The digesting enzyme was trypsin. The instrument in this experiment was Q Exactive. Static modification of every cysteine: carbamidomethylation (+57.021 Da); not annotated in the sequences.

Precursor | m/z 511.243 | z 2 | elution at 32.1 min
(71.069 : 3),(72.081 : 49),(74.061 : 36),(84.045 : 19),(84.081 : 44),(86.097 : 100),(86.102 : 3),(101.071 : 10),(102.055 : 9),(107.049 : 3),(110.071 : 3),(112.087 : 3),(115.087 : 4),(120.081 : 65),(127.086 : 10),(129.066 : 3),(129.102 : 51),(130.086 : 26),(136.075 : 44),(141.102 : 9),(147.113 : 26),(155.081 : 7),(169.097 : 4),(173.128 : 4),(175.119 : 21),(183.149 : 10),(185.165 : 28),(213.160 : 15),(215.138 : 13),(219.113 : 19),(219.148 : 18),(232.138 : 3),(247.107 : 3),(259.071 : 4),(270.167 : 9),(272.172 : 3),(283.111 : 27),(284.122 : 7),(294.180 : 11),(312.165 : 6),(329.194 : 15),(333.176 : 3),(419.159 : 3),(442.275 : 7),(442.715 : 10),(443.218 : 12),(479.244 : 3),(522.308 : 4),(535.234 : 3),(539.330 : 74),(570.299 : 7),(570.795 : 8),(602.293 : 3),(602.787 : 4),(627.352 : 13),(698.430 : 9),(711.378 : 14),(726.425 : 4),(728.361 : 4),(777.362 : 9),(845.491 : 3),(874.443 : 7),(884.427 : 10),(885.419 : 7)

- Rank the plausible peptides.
    M(ox)YGDPLGPR | almost certain

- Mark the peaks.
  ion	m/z
L/I immonium	86.097
R-NH3 immonium	112.087
Y immonium	136.075
y_1	175.119
b_2-CH4SO	247.107
y_5(2+)	270.167
y_2	272.172
a_2	283.111
y_3-NH3	312.165
y_3	329.194
b_4-CH4SO	419.159
y_4	442.275
p-CH4SO(2+)	479.244
y_5-NH3	522.308
y_5	539.330
y_7	711.378
y_8	874.443

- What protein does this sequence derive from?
  Translocon-associated protein subunit alpha (PANT1444_LOCUS7223, A0A7S0EDI2), residues 114 to 122; number of other genes with the same peptide: 1.

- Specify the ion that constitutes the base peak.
  m/z 86.097 represents L/I immonium, namely the immonium ion of leucine or isoleucine.